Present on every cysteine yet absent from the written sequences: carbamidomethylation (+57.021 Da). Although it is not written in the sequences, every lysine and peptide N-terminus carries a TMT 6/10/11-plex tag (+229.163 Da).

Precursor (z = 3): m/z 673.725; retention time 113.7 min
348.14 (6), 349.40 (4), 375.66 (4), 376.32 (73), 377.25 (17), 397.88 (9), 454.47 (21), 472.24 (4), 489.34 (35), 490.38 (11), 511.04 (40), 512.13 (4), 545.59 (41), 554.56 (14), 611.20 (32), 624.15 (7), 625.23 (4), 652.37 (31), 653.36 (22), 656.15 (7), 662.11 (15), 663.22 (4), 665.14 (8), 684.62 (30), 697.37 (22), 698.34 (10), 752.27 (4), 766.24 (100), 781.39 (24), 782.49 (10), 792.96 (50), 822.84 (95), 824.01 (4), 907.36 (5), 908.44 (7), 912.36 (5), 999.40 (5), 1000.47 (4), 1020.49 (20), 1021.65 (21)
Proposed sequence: ELPQPLLSMEYLK
Confidence: almost certain
Formula: C88[13C]8H157N17[15N]2O25S | Monoisotopic mass: 2018.1528 Da | Bond coverage: 9 of 12 | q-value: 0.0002 | From protein: Rho GTPase-activating protein 18 (Arhgap18, Q8K0Q5) | Species: Mus musculus | Measured neutral mass: 2018.153 Da | Order taken from the database: E1-Q4
Peak identities:
y1 376.32
y1 13C 377.25
b5++ 397.88
b6++ 454.47
y2 489.34
y2 13C 490.38
b7++ 511.04
b8-H2O++ 545.59
b8++ 554.56
y3 652.37
y9++ 662.11
b10++ 684.62
b4 697.37
b4 13C 698.34
b11++ 766.24
y4 781.39
y4 13C 782.49
b12++ 822.84
b6 907.36
y5 912.36
y6 999.40
b7 1020.49

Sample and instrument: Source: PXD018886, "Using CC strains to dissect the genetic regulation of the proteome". The sample is from Mus musculus. Recorded for this sample: material: liver; strain: Collaborative Cross inbred strains (mixed); mixed: 10 Collaborative Cross mice of both sexes plus pooled reference channel. The sample was digested using trypsin. Data were collected with CID fragmentation on Orbitrap Fusion Lumos. Expect fragment mass errors of up to 0.5 m/z.